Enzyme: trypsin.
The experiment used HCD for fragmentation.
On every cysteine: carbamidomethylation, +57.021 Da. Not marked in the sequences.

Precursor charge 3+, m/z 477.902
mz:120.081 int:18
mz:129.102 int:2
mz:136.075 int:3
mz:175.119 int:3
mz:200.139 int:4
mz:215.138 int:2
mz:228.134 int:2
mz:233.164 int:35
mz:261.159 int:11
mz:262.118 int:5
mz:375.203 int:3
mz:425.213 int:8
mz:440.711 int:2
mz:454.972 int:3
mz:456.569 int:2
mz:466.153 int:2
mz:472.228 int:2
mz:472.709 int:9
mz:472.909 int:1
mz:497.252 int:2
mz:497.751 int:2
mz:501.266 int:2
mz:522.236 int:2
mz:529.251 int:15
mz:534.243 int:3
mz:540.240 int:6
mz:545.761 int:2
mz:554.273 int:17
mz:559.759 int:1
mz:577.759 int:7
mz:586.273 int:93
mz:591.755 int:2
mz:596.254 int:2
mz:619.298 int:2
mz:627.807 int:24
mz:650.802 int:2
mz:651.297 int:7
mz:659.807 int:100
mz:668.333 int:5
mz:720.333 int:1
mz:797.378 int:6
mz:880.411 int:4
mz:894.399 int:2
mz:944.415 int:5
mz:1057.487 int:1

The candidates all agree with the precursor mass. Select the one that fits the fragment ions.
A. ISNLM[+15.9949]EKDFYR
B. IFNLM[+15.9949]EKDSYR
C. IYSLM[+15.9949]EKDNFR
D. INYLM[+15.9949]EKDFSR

IFNLM[+15.9949]EKDSYR (B). The b and y ion matches total 2 for A, 13 for B, 2 for C and 3 for D.

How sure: secure, 99%
Assignments:
175.119 y1
425.213 y3
540.240 y4
668.333 y5
797.378 y6
944.415 y7
472.709 y7 2+
1057.487 y8
529.251 y8 2+
586.273 y9 2+
659.807 y10 2+
261.159 b2
375.203 b3
880.411 y7-CH4SO
440.711 y7-CH4SO 2+
497.252 y8-CH4SO 2+
554.273 y9-CH4SO 2+
577.759 y9-NH3 2+
627.807 y10-CH4SO 2+
650.802 y10-H2O 2+
233.164 a2
456.569 precursor-CH4SO 3+
472.228 precursor-NH3 3+
200.139 NL-CO internal
228.134 NL internal
262.118 FN internal
522.236 FNLM[+15.9949] internal
120.081 imm. F
136.075 imm. Y
497.751 y8-CH4SO 2+ iso1